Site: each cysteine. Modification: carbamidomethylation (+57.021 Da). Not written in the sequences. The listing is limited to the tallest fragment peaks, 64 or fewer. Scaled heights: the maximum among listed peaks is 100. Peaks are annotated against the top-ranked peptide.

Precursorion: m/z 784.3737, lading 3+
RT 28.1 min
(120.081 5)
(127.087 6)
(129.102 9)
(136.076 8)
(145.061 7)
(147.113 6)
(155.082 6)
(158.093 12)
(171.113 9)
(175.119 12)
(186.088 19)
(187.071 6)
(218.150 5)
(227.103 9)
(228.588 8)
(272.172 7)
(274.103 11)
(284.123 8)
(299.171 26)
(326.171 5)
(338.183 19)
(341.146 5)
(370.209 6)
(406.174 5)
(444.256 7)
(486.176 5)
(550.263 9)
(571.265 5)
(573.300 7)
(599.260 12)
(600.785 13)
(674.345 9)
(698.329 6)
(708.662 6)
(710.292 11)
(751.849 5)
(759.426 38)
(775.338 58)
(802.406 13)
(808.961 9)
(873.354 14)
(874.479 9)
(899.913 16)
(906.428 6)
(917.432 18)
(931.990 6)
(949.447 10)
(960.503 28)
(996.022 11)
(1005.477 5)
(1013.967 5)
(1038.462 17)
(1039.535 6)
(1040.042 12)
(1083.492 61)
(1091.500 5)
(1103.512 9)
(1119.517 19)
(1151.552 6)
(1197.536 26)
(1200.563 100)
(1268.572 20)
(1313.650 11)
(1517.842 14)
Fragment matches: y1-NH3 (158.093), b2 (171.113), y1 (175.119), y2 (272.172), int. GPE (284.123), int. PEV (326.171), int. GGPE (341.146), y4 (444.256), int. TSCH (486.176), y5 (573.300), y10 2+ (600.785), y6 (674.345), y18 3+ (708.662), y7 (802.406), y15 2+ (899.913), y8 (917.432), y16 2+ (949.447), y17 2+ (1013.967), b10 (1038.462), y9 (1103.512), y20 2+ (1119.517), b11 (1151.552), y10 (1200.563), y11 (1313.650)
Top hit: IGGPEVTSCHLPWDQTETAPR
Conf.: very high, 99%
PTMs: only the fixed ones | Monoisotopic mass: 2350.1012 Da | Share of listed intensity explained: 38% | Bond coverage: 16 of 20 | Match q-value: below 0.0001 | Source protein: MAP/microtubule affinity-regulating kinase 4 (MARK4, Q96L34) | Residues: 634-654 | Organism: Homo sapiens | Order not shown by the fragments: T7-H10, T18-A19

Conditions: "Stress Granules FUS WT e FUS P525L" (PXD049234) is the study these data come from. Sample from Homo sapiens. Experimental condition: material: stress granule immunoprecipitate; genotype: FUS wild type; treatment: anti-GFP pull-down (GFP-G3BP1); stress: sodium arsenite 0.5 mM. The proteins had been digested by trypsin. Spectra were acquired by HCD fragmentation; the instrument was Orbitrap Exploris 480.